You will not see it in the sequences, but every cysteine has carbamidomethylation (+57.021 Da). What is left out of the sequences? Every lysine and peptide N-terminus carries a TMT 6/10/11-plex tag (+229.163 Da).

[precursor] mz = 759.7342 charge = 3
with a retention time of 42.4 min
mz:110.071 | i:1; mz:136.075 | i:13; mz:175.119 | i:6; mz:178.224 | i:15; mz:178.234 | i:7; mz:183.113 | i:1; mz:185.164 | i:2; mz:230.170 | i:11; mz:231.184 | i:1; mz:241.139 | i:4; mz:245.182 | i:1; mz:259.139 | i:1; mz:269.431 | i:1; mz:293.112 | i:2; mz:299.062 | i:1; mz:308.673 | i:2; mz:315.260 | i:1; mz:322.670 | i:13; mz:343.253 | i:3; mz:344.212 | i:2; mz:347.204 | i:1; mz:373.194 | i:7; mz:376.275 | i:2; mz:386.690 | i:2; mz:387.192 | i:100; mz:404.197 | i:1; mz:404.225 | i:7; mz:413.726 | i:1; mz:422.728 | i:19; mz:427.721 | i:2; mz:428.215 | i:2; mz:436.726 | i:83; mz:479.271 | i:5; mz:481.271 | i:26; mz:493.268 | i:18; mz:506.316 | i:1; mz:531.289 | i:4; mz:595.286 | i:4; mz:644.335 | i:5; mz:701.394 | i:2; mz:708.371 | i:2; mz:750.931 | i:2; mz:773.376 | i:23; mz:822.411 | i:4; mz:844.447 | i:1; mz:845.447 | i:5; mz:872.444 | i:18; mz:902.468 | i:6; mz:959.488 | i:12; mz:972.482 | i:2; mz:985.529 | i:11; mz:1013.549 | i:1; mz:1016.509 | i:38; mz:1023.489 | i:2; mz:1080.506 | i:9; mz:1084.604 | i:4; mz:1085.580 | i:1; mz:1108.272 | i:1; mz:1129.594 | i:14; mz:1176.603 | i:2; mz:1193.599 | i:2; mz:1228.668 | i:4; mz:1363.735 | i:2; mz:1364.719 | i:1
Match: NHYEVLVLGGGSGGITM(ox)ATR [high, 99%]
Theoretical neutral mass: 2276.1786 Da | Error: +0.9 ppm | Intensity explained: 83% | Backbone bonds with an ion: 14 of 19 | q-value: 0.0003 | Measured neutral mass: 2276.181 Da | Order taken from the database: G10-S12, T16-M17, A18-T19
Interpreted peaks:
mz:110.071 | i:1 | ion:imm. H; mz:136.075 | i:13 | ion:imm. Y; mz:175.119 | i:6 | ion:y1; mz:178.224 | i:15 | ion:n/a; mz:178.234 | i:7 | ion:n/a; mz:183.113 | i:1 | ion:n/a; mz:185.164 | i:2 | ion:n/a; mz:230.170 | i:11 | ion:tag ion; mz:231.184 | i:1 | ion:n/a; mz:241.139 | i:4 | ion:b2 2+; mz:245.182 | i:1 | ion:n/a; mz:259.139 | i:1 | ion:y2-NH3; mz:269.431 | i:1 | ion:n/a; mz:293.112 | i:2 | ion:internal YE; mz:299.062 | i:1 | ion:n/a; mz:308.673 | i:2 | ion:n/a; mz:315.260 | i:1 | ion:n/a; mz:322.670 | i:13 | ion:b3 2+; mz:343.253 | i:3 | ion:n/a; mz:344.212 | i:2 | ion:b1; mz:347.204 | i:1 | ion:y3; mz:373.194 | i:7 | ion:n/a; mz:376.275 | i:2 | ion:n/a; mz:386.690 | i:2 | ion:n/a; mz:387.192 | i:100 | ion:b4 2+; mz:404.197 | i:1 | ion:n/a; mz:404.225 | i:7 | ion:n/a; mz:413.726 | i:1 | ion:n/a; mz:422.728 | i:19 | ion:n/a; mz:427.721 | i:2 | ion:b5-H2O 2+; mz:428.215 | i:2 | ion:b5-NH3 2+; mz:436.726 | i:83 | ion:b5 2+; mz:479.271 | i:5 | ion:n/a; mz:481.271 | i:26 | ion:b2; mz:493.268 | i:18 | ion:b6 2+; mz:506.316 | i:1 | ion:n/a; mz:531.289 | i:4 | ion:y5-CH4SO; mz:595.286 | i:4 | ion:y5; mz:644.335 | i:5 | ion:b3; mz:701.394 | i:2 | ion:y7-CH4SO; mz:708.371 | i:2 | ion:y6; mz:750.931 | i:2 | ion:n/a; mz:773.376 | i:23 | ion:b4; mz:822.411 | i:4 | ion:y8; mz:844.447 | i:1 | ion:a5; mz:845.447 | i:5 | ion:y9-CH4SO; mz:872.444 | i:18 | ion:b5; mz:902.468 | i:6 | ion:y10-CH4SO; mz:959.488 | i:12 | ion:y11-CH4SO; mz:972.482 | i:2 | ion:n/a; mz:985.529 | i:11 | ion:b6; mz:1013.549 | i:1 | ion:n/a; mz:1016.509 | i:38 | ion:y12-CH4SO; mz:1023.489 | i:2 | ion:y11; mz:1080.506 | i:9 | ion:y12; mz:1084.604 | i:4 | ion:b7; mz:1085.580 | i:1 | ion:n/a; mz:1108.272 | i:1 | ion:n/a; mz:1129.594 | i:14 | ion:y13-CH4SO; mz:1176.603 | i:2 | ion:n/a; mz:1193.599 | i:2 | ion:y13; mz:1228.668 | i:4 | ion:y14-CH4SO; mz:1363.735 | i:2 | ion:n/a; mz:1364.719 | i:1 | ion:n/a

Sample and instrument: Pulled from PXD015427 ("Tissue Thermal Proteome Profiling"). The sample was prepared from Rattus norvegicus. Protease for the digest: trypsin. Recorded with HCD fragmentation (instrument: Q Exactive).